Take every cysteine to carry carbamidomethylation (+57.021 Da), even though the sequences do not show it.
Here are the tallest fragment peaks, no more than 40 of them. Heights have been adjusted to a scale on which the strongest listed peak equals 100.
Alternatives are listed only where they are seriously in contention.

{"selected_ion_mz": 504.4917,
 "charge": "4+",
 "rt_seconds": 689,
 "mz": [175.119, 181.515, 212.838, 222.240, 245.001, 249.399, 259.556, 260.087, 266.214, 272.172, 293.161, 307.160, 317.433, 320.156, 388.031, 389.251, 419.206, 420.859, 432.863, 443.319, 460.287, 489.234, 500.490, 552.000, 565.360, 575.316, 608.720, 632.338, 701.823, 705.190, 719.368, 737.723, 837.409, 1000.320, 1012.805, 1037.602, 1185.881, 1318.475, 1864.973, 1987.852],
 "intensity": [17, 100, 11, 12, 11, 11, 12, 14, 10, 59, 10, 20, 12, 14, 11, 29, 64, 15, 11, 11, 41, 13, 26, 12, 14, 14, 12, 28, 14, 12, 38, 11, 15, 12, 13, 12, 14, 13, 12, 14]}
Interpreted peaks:
y4: 460.29
y7: 719.37
y3: 389.25
y6: 632.34
b5^2: 307.16
y1: 175.12
SGD internal: 260.09
y5: 575.32
y13^2: 701.82
b11^3: 432.86
Possible peptides: {"HSM[Oxidation]KLPCHSTTSGDATLR": "highly likely"}
Chemical formula: C81H135N27O29S2
Precursor error: +0.8 ppm
Share of listed intensity explained: 28%
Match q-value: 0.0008
Protein: Flagellar associated protein (CHLRE_03g199500v5, A0A2K3DZI2)
Protein's organism: Chlamydomonas reinhardtii
Observed mass: 2013.938 Da
Stretches of unproven order: H1-L5, P6-T11, T16-L17

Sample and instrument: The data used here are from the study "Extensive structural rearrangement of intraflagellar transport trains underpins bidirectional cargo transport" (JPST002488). Species: Chlamydomonas reinhardtii. Experimental condition: strain: CC-4422 (dhc1b-3, mt+); genotype: dhc1b-3 temperature-sensitive dynein-2 heavy chain mutant; material: cilia; treatment: 34 °C for 10 hours, in situ DSSO cross-linking; medium: Tris-acetate-phosphate (TAP); extract: DSSO cross-linked peptides, size exclusion chromatography fraction; fraction: SEC B2. Proteolysis was carried out with trypsin. The spectra were recorded on Orbitrap Eclipse.